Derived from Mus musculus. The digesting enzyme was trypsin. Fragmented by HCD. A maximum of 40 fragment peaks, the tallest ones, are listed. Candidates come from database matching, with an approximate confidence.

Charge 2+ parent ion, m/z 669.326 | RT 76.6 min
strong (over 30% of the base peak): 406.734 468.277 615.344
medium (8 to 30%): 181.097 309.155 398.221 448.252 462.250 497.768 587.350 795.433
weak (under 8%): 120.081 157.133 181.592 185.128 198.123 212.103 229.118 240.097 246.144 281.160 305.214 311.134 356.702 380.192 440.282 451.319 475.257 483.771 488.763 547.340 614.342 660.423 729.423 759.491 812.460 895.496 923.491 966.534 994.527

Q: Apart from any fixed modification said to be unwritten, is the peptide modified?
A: Yes, this peptide carries a TMTpro tag on the N-terminus and phosphorylation on T4.

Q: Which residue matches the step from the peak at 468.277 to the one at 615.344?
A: The distance between the peaks is 147.067, which fits the residue mass of phenylalanine (F), 147.068.

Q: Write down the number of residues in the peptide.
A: Length: 8 residues.

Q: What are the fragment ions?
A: {"120.081": "immonium F", "157.133": "internal AL-CO", "185.128": "internal AL", "229.118": "y2-NH3", "246.144": "y2", "305.214": "cleaved tag", "440.282": "a1", "468.277": "b1", "587.350": "a2", "615.344": "b2", "795.433": "b4-H3PO4", "923.491": "b5-H3PO4", "994.527": "b6-H3PO4"}

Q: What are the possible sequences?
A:
* [TMTpro]-YFPT[Phospho]QALN [firm]